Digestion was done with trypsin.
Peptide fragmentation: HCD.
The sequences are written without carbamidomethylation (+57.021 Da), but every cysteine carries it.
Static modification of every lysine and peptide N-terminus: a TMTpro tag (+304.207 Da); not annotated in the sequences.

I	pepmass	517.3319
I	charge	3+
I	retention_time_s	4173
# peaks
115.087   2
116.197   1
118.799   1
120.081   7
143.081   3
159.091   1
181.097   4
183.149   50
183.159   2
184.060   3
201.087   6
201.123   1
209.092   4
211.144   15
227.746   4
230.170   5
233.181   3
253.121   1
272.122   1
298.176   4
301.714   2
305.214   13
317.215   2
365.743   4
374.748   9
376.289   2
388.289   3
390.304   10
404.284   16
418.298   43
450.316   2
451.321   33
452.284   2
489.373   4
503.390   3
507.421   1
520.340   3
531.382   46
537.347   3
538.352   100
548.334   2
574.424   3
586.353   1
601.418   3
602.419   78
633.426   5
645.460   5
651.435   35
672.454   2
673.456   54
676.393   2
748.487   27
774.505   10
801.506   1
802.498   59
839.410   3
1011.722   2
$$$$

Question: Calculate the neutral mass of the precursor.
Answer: 1548.974 Da, from (m/z − 1.00728) × 3.

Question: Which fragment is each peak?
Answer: 115.087 internal AA-28, 143.081 internal AA, 183.149 internal PL-28, 201.087 internal AE, 201.123 internal LS, 211.144 internal PL, 272.122 internal AAE, 298.176 internal PLS, 305.214 cleaved tag, 317.215 y3-18(2+), 365.743 y4-18(2+), 374.748 y4(2+), 390.304 a1, 418.298 b1, 451.321 y1, 503.390 a2, 520.340 y2-18, 531.382 b2, 538.352 y2, 574.424 a3, 602.419 b3, 633.426 y3-18, 645.460 a4, 651.435 y3, 673.456 b4, 748.487 y4, 774.505 a5, 802.498 b5

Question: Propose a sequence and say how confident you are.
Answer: {"LLAAEPLSK": "99%"}

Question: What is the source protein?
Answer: Procollagen galactosyltransferase 1 (COLGALT1, Q8NBJ5), residues 509 to 517.

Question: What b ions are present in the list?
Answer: b1, b2, b3, b4 and b5.